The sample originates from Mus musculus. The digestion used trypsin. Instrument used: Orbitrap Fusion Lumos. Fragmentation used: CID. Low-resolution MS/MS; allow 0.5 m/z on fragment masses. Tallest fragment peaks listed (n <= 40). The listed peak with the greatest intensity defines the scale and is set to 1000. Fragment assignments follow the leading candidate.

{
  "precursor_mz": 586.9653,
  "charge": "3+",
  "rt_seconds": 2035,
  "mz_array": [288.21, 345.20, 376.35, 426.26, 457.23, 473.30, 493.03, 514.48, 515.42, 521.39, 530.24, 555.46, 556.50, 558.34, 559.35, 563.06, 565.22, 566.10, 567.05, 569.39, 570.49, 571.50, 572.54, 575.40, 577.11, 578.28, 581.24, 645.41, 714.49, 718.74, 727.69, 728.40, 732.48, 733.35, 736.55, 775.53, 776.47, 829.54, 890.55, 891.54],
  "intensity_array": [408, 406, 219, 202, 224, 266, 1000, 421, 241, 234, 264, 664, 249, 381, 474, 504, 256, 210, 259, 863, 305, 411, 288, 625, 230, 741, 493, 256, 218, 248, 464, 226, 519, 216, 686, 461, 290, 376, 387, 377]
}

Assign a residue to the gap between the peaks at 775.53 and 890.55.
The difference is 115.02, which corresponds to aspartate (D), residue mass 115.03.

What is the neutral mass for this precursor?
Neutral mass = 3 × (m/z − 1.00728) = 1757.874 Da.

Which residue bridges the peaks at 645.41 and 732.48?
The distance between the peaks is 87.07, which fits the residue mass of serine (S), 87.03.

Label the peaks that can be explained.
288.21	y2
775.53	y7
890.55	y8
514.48	y9(2+)
645.41	b5
732.48	b6
493.03	b8(2+)
521.39	b9(2+)
736.55	b13(2+)
714.49	b6-18
426.26	b7-18(2+)
581.24	precursor-18(3+)
733.35	b6 iso1
776.47	y7 iso1

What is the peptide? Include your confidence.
{"[TMT6plex]-GSEAASHDGTVTELR": "almost certain, 99%"}

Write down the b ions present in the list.
b5, b6, b8, b9 and b13.

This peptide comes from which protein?
Protein ELYS (Ahctf1, Q8CJF7), residues 1879 to 1893.